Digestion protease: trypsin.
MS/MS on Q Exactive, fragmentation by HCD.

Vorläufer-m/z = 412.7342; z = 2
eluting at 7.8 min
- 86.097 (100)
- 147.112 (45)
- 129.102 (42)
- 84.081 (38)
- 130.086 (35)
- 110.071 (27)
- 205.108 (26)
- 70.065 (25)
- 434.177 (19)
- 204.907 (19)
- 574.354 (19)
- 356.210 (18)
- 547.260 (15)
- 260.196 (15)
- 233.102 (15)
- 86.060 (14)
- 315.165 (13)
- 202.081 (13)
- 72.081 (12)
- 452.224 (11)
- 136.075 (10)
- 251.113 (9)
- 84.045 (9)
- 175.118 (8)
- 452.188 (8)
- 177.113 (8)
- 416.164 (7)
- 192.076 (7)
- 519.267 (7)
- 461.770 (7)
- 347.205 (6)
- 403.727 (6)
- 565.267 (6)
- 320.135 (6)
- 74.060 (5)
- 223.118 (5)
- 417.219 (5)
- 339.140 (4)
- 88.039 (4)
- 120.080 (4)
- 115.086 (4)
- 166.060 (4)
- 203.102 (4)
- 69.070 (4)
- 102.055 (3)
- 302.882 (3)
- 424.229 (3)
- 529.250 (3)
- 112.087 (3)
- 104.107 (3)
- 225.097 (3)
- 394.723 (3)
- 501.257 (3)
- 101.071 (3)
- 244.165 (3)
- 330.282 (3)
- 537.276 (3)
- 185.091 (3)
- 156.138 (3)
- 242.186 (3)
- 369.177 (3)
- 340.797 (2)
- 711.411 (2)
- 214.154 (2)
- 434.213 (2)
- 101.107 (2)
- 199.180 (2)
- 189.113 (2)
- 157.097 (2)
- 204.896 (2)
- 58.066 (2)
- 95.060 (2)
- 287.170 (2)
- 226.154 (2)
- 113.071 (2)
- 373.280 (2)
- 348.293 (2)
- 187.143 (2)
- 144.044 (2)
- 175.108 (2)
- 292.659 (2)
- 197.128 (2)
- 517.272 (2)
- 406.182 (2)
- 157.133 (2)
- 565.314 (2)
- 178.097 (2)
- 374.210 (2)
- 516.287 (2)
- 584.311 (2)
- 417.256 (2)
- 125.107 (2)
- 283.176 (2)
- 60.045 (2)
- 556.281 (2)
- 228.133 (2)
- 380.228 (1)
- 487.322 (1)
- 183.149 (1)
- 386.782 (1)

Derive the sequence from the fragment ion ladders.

For precursor m/z 412.7342 and charge 2+: neutral mass 823.454 Da.

y series, C-terminal residue first, counted from water plus a proton (19.018):
y1 147.112: +128.094 = K
y2 260.196: +113.084 = L/I
y3 373.280: +113.084 = L/I
y4 487.322: +114.042 = N
y5 574.354: +87.032 = S
y6 711.411: +137.057 = H
From the final y ion to the full peptide (MH+): 113.05 = A with the terminal +42.01

Reading the b ions from the N-terminus, with a proton (1.007) as the start:
b2 251.113: +250.106 = maybe S + Y; order not shown
b4 452.188: +201.075 = maybe N + S; order not shown
b5 565.267: +113.079 = L/I
From the last b ion to the whole peptide (MH+, less water): 241.18 = maybe K + L/I; order not shown

Matched to (+42.01)-AHSNILK, 823.455 Da calc. Note that the steps do not separate L from I.

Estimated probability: 0.90
Assigned peaks: 147.112 -> y1, 260.196 -> y2, 373.280 -> y3, 487.322 -> y4, 244.165 -> y4++, 574.354 -> y5, 711.411 -> y6, 356.210 -> y6++, 251.113 -> b2, 452.188 -> b4, 565.267 -> b5, 129.102 -> y1-H2O, 130.086 -> y1-NH3, 242.186 -> y2-H2O, 347.205 -> y6-H2O++, 233.102 -> b2-H2O, 320.135 -> b3-H2O, 434.177 -> b4-H2O, 547.260 -> b5-H2O, 86.060 -> a1, 223.118 -> a2, 537.276 -> a5, 403.727 -> parent-H2O++, 202.081 -> int(SN), 225.097 -> int(HS), 228.133 -> int(NI), 315.165 -> int(SNI), 339.140 -> int(HSN), 452.224 -> int(HSNI), 60.045 -> S immonium, 84.081 -> K-NH3 immonium, 86.097 -> L/I immonium, 101.107 -> K immonium, 110.071 -> H immonium